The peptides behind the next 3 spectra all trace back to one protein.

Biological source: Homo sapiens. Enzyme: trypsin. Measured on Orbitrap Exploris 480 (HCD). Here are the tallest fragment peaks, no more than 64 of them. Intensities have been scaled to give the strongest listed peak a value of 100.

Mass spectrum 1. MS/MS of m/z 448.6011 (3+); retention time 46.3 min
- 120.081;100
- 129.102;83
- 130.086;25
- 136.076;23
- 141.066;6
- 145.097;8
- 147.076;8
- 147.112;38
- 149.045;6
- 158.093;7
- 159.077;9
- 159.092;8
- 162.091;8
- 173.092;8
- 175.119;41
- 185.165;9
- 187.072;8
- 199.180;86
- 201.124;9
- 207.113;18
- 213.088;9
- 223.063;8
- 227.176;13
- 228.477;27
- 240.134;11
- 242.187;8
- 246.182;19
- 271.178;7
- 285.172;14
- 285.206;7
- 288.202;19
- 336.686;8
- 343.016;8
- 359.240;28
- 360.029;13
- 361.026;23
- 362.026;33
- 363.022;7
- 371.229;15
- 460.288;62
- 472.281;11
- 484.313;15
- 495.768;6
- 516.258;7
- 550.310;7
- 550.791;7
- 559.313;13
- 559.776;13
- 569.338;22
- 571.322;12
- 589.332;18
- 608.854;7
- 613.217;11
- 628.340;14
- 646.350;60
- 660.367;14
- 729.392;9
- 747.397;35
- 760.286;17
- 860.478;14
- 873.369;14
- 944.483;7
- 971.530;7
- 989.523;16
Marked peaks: 175.119: y1; 288.202: y2; 359.240: y3; 460.288: y4; 589.332: y5; 646.350: y6; 747.397: y7; 860.478: y8; 989.523: y9; 559.313: y10²⁺; 227.176: b2; 484.313: b4; 158.093: y1-NH3; 271.178: y2-NH3; 571.322: y5-H2O; 628.340: y6-H2O; 729.392: y7-H2O; 550.310: y10-H2O²⁺; 199.180: a2; 141.066: int TG-H2O; 145.097: int TA-CO; 159.077: int TG; 173.092: int TA; 187.072: int GE; 242.187: int LK; 371.229: int LKE
Possible peptides:
  LLKEITGETALR, probability 99%

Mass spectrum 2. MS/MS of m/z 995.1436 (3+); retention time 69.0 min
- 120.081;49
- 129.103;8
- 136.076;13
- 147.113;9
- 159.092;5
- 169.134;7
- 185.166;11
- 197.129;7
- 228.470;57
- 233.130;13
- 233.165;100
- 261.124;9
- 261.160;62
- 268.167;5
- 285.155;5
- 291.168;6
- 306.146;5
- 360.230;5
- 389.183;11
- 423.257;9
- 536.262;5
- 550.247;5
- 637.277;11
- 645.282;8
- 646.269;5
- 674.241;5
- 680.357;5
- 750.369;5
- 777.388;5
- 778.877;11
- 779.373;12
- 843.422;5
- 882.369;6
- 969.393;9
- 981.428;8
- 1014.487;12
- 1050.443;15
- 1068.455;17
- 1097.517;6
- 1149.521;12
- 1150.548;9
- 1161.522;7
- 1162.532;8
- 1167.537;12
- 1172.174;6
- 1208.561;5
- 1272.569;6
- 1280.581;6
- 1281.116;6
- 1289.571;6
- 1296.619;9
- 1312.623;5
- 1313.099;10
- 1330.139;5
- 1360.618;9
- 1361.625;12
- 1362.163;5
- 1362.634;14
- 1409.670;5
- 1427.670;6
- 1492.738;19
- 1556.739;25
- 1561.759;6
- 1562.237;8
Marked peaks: 147.113: y1; 423.257: y3; 680.357: y5; 843.422: y6; 1014.487: y8; 1161.522: y9; 1289.571: y10; 1360.618: y11; 1556.739: y13; 778.877: y13²⁺; 1162.532: y20²⁺; 1312.623: y23²⁺; 261.160: b2; 360.230: b3; 1427.670: b13; 1362.634: b24²⁺; 129.103: y1-H2O; 1097.517: y9-CH4SO; 1272.569: y10-NH3; 1296.619: y11-CH4SO; 1492.738: y13-CH4SO; 1409.670: b13-H2O; 233.165: a2; 169.134: int VP-CO; 197.129: int VP; 268.167: int PVA; 285.155: int VGQ; 120.081: Imm-F; 136.076: Imm-Y; 779.373: y13²⁺+i; 1361.625: y11+i
Possible peptides:
  FIVGQDEDSLHSVPVAQM(ox)GNYQEYLK, probability 99%

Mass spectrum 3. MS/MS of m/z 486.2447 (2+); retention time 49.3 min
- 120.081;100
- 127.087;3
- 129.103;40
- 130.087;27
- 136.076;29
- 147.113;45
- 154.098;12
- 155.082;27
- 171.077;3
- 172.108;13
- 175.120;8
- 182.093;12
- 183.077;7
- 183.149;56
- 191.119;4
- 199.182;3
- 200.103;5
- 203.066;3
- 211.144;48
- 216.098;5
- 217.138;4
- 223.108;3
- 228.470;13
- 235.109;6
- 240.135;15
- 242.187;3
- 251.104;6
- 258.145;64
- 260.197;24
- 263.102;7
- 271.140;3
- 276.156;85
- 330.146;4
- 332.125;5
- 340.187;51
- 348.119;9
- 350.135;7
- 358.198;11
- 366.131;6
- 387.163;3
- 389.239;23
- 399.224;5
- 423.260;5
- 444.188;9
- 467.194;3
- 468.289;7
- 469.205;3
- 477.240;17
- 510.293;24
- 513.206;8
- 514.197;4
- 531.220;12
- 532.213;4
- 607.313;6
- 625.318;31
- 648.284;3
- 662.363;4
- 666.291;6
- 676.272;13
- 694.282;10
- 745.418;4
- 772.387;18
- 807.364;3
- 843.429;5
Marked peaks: 147.113: y1; 260.197: y2; 423.260: y3; 510.293: y4; 625.318: y5; 772.387: y6; 843.429: y7; 200.103: b2; 129.103: y1-H2O; 130.087: y1-NH3; 242.187: y2-H2O; 607.313: y5-H2O; 182.093: b2-H2O; 183.077: b2-NH3; 330.146: b3-NH3; 444.188: b4-H2O; 531.220: b5-H2O; 694.282: b6-H2O; 807.364: b7-H2O; 172.108: a2; 477.240: precursor-H2O²⁺; 203.066: int DS; 223.108: int SY-CO; 235.109: int FD-CO; 251.104: int SY; 263.102: int FD; 332.125: int FDS-H2O; 348.119: int DSY-H2O; 350.135: int FDS; 366.131: int DSY; 120.081: Imm-F; 136.076: Imm-Y
Possible peptides:
  QAFDSYLK, probability 99%

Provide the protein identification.
Integrator complex subunit 6-like (INTS6L, Q5JSJ4).

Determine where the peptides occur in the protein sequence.
QAFDSYLK (414-421), LLKEITGETALR (472-483), FIVGQDEDSLHSVPVAQMGNYQEYLK (537-562).

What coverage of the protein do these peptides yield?
Sequence coverage is 5% (46 of 861 residues).